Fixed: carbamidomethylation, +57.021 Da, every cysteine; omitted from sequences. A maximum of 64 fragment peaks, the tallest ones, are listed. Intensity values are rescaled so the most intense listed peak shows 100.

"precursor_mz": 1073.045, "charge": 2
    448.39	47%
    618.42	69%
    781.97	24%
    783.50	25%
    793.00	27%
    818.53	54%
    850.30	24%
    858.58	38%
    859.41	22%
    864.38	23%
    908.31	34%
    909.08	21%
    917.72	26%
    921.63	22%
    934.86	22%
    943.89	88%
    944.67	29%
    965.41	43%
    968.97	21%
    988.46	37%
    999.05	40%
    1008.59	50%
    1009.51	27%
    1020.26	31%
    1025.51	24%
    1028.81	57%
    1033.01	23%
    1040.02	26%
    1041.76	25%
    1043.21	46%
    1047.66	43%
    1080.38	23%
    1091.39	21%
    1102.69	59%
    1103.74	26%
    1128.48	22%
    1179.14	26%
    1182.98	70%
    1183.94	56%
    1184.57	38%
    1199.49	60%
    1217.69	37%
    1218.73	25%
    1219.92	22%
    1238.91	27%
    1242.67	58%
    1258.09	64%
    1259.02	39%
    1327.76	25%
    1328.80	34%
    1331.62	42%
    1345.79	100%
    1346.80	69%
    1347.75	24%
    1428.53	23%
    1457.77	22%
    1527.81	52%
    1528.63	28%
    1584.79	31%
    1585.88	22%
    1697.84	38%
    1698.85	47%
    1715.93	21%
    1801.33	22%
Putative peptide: CVAVNQQGADHFTVGITVTK (very high, 99%)
Formula: C92H149N27O30S
Share of listed intensity explained: 36%
Cleavages seen: 10 of 19
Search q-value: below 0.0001
Neutral mass: 2144.075 Da
Annotation:
    448.39	47% y4
    618.42	69% y6
    781.97	24% ?
    783.50	25% b7-NH3
    793.00	27% ?
    818.53	54% y8
    850.30	24% ?
    858.58	38% y16²⁺
    859.41	22% ?
    864.38	23% ?
    908.31	34% y17²⁺
    909.08	21% ?
    917.72	26% ?
    921.63	22% ?
    934.86	22% ?
    943.89	88% ?
    944.67	29% ?
    965.41	43% ?
    968.97	21% ?
    988.46	37% ?
    999.05	40% ?
    1008.59	50% ?
    1009.51	27% ?
    1020.26	31% ?
    1025.51	24% b10-H2O
    1028.81	57% ?
    1033.01	23% ?
    1040.02	26% ?
    1041.76	25% ?
    1043.21	46% ?
    1047.66	43% ?
    1080.38	23% ?
    1091.39	21% ?
    1102.69	59% y10
    1103.74	26% y10 M+1
    1128.48	22% ?
    1179.14	26% ?
    1182.98	70% ?
    1183.94	56% ?
    1184.57	38% ?
    1199.49	60% ?
    1217.69	37% y11
    1218.73	25% y11 M+1
    1219.92	22% ?
    1238.91	27% ?
    1242.67	58% ?
    1258.09	64% ?
    1259.02	39% ?
    1327.76	25% y13-H2O or b12
    1328.80	34% ?
    1331.62	42% ?
    1345.79	100% y13
    1346.80	69% y13 M+1
    1347.75	24% ?
    1428.53	23% b13
    1457.77	22% ?
    1527.81	52% b14
    1528.63	28% b14 M+1
    1584.79	31% b15
    1585.88	22% b15 M+1
    1697.84	38% b16
    1698.85	47% ?
    1715.93	21% y16
    1801.33	22% ?

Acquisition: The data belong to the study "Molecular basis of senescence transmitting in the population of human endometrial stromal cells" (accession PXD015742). Origin (species): Homo sapiens. Experimental condition: strain: endometrial stromal cells from menstrual blood; material: conditioned medium (secretome); treatment: sublethal H2O2 oxidative stress (senescent); time: 7 days after oxidative stress; medium: serum-free DMEM/F12, 16 h conditioning. The proteins underwent trypsin digestion. Measurements were performed with LTQ Orbitrap Velos as the instrument. Fragment tolerance: 0.5 m/z.